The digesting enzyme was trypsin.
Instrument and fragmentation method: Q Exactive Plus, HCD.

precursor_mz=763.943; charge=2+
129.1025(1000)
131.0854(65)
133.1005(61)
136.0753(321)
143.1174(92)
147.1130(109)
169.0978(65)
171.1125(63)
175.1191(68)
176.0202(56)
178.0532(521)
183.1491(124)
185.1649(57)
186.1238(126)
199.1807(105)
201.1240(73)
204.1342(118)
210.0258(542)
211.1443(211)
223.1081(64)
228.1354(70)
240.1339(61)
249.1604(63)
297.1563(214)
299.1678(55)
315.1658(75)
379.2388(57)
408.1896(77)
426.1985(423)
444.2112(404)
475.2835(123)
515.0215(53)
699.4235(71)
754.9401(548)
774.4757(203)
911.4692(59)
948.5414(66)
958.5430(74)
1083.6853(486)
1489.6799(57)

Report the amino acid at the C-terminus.
Lysine (K)

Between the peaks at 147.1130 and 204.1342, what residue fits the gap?
Taking the difference yields 57.0212, in agreement with glycine (G), residue mass 57.0215.

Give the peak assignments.
y1-H2O (129.1025), precursor-H2O 2+ (754.9401), y11 (1083.6853), b4-H2O (426.1985), b4 (444.2112), b3-H2O (297.1563), y8 (774.4757), y2-H2O (186.1238), y5 (475.2835), y2 (204.1342), y1 (147.1130), b3 (315.1658), y14 2+ (699.4235)

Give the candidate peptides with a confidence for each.
EGKEPLVSVISALGK (firm)

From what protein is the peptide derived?
Eukaryotic translation initiation factor 5A (eif5a, P13651), residues 134 to 148.